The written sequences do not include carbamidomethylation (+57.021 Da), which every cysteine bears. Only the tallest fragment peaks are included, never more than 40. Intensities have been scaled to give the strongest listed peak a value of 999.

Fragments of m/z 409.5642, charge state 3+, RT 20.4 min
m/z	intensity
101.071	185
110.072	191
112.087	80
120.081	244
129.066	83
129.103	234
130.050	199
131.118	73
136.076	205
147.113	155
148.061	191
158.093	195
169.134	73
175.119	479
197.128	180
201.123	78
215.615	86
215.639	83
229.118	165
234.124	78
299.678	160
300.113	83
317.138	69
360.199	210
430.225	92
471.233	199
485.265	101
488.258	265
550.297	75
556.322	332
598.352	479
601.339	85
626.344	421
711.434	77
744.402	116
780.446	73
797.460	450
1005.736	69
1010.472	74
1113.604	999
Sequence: LCRPVLQQGR
Estimated confidence: 99%
Theoretical neutral mass: 1225.6714 Da; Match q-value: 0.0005; Residues whose order the peaks leave open: C2-R3, P4-V5, Q8-G9
Peak annotations: 1113.604 is y9, 598.352 is a5, 175.119 is y1, 797.460 is y7, 626.344 is b5, 488.258 is y4, 360.199 is y3, 471.233 is y4-NH3, 158.093 is y1-NH3, 101.071 is Q immonium, 197.128 is internal PV, 430.225 is b3, 215.615 is b3++, 601.339 is y5, 112.087 is R-NH3 immonium, 169.134 is internal PV-CO, 780.446 is y7-NH3, 317.138 is internal CR

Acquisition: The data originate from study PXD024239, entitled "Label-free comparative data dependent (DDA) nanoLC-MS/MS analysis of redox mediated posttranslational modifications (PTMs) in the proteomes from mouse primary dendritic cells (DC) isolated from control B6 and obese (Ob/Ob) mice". Organism(s): Mus musculus. Splenic dendritic cells (Flt3-L expanded) lysed; reduced (TCEP), alkylated (iodoacetamide), digested with Lys-C, trypsin and Glu-C; C18 desalted. Easy nLC 1000, 120 min gradient, Q Exactive HF positive DDA top15 HCD; technical duplicates. The proteins had been digested by trypsin. The mass spectrometer was Q Exactive HF.